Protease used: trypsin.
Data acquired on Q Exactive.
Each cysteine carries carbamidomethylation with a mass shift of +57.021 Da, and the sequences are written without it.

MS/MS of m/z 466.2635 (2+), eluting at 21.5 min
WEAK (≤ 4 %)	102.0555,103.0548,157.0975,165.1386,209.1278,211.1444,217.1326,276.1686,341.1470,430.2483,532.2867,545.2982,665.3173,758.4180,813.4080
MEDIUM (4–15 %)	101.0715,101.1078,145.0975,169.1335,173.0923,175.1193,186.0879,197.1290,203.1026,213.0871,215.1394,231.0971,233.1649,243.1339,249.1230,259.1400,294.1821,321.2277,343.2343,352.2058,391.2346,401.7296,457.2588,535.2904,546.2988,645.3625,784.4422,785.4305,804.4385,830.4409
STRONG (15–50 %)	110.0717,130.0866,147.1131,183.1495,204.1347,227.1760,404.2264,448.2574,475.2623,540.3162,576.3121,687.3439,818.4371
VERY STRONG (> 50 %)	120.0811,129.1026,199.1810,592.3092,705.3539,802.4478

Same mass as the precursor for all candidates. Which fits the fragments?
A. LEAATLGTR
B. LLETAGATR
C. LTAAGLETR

Choice B (LLETAGATR). In terms of matched b and y ions, the counts are 4 for A, 8 for B and 4 for C.

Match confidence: near certain
Ions assigned: {"102.06": "imm. E", "175.12": "y1", "199.18": "a2", "227.18": "b2", "259.14": "y2-NH3", "276.17": "y2", "404.23": "y4", "475.26": "y5", "576.31": "y6", "687.34": "y7-H2O", "705.35": "y7", "818.44": "y8"}